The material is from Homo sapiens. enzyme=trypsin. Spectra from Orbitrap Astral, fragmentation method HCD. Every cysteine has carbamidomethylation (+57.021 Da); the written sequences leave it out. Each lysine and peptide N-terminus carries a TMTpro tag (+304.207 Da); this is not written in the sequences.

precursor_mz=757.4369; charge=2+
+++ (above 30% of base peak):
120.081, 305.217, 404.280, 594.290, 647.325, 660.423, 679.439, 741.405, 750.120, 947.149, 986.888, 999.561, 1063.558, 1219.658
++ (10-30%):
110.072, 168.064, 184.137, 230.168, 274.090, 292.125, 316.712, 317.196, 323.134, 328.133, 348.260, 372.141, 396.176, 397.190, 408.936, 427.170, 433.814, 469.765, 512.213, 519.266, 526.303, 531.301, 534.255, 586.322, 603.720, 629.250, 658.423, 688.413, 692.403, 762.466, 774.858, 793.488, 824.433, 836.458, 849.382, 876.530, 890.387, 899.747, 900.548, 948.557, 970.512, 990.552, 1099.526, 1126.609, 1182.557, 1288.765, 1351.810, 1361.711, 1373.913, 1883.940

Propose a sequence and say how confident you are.
1) VFHM(ox)LDK 90%

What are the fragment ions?
m/z 679.44: y3+
m/z 404.28: b1+
m/z 688.41: b3+
m/z 1063.56: b6+
m/z 762.47: y4-CH4SO+
m/z 999.56: b6-CH4SO+
m/z 660.42: a3+
m/z 110.07: imm H
m/z 120.08: imm F
m/z 305.22: intact tag